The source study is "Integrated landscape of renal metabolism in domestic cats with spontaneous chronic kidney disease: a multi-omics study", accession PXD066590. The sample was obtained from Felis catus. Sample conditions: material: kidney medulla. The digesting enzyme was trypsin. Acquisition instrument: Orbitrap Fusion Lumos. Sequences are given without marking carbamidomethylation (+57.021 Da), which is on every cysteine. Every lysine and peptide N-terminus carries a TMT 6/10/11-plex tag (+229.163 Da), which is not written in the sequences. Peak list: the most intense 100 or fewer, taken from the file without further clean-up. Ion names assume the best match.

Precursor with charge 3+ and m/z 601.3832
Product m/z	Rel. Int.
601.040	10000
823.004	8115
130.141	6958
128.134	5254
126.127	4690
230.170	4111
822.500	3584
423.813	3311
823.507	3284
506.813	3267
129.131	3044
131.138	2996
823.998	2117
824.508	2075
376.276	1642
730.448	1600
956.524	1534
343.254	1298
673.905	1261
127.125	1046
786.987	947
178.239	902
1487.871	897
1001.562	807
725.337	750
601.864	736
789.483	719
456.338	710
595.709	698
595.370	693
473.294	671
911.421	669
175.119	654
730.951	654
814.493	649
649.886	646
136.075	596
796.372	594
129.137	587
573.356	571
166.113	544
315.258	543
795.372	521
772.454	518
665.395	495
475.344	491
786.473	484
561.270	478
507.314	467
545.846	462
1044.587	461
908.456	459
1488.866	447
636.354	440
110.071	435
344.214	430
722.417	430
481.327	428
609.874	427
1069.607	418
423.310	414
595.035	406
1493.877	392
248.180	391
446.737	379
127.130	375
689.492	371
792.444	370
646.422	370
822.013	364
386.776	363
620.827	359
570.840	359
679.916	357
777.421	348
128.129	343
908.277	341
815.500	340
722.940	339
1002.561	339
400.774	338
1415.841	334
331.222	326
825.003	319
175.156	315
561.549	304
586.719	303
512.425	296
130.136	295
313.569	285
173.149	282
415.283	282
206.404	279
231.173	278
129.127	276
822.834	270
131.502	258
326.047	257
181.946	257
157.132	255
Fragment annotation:
  376.276 y1 +K
  423.813 y3++ +IK
  481.327 y4++ +D
  545.846 y5++ +E
  609.874 y6++ +Q
  673.905 y7++ +Q
  730.448 y8++ +I
  343.254 b1 +L
  456.338 b2 +I
  956.524 b6
  1069.607 b7 +I
  665.395 y7-NH3++
  315.258 a1
  230.170 cleaved tag
  126.127 tag reporter
  127.125 tag reporter
  127.130 tag reporter
  128.129 tag reporter
  128.134 tag reporter
  129.127 tag reporter
  129.131 tag reporter
  129.137 tag reporter
  130.136 tag reporter
  130.141 tag reporter
  131.138 tag reporter
  231.173 cleaved tag M+1
  730.951 y8++ M+1
Best hit: LIQQEDIKK
Conf.: confident, 99%
Other contenders: n/a
Modified residues: only the fixed ones | Chemical formula: C73[13C]12H147N16[15N]3O22 | Calculated mass: 1801.1282 Da | Matched intensity: 42% | Backbone bonds with an ion: 8 of 8 | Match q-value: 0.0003 | Protein: L-2-hydroxyglutarate dehydrogenase, mitochondrial (L2HGDH, A0ABI7WK43) | Taxon: Felis catus | Precursor neutral mass: 1801.128 Da | Residues whose order the peaks leave open: none